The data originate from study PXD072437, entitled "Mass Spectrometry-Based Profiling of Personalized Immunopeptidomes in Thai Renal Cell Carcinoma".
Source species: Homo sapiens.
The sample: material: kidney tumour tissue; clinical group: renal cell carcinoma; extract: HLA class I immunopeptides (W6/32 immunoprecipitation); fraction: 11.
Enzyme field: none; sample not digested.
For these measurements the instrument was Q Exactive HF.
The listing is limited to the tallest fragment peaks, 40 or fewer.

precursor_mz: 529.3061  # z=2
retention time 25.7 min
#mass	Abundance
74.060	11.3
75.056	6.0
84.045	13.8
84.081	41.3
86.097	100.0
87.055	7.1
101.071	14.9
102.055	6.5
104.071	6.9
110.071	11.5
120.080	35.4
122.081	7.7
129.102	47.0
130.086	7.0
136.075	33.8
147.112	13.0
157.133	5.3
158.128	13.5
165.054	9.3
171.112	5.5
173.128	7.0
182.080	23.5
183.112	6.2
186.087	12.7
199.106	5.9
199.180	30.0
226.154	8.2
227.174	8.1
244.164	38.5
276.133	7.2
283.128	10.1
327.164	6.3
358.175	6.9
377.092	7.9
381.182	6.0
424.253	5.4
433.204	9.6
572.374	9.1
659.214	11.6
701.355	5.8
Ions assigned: 147.112 (y1), 244.164 (y2), 572.374 (y5), 424.253 (y7^2), 358.175 (b3), 701.355 (b6), 129.102 (y1-H2O), 130.086 (y1-NH3), 226.154 (y2-H2O), 84.045 (a1), 183.112 (a2), 84.081 (Imm-K-NH3), 86.097 (Imm-L/I), 101.071 (Imm-Q), 120.080 (Imm-F)
Peptide matches:
- [Gln->pyro-Glu]-QVFQKSLPK, secure
Theoretical neutral mass: 1056.5968 Da; Error: +0.8 ppm; Matched intensity: 57%; Bonds covered: 6 of 8; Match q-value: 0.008; Measured neutral mass: 1056.598 Da; Residues whose order the peaks leave open: Q1-V2, K5-S6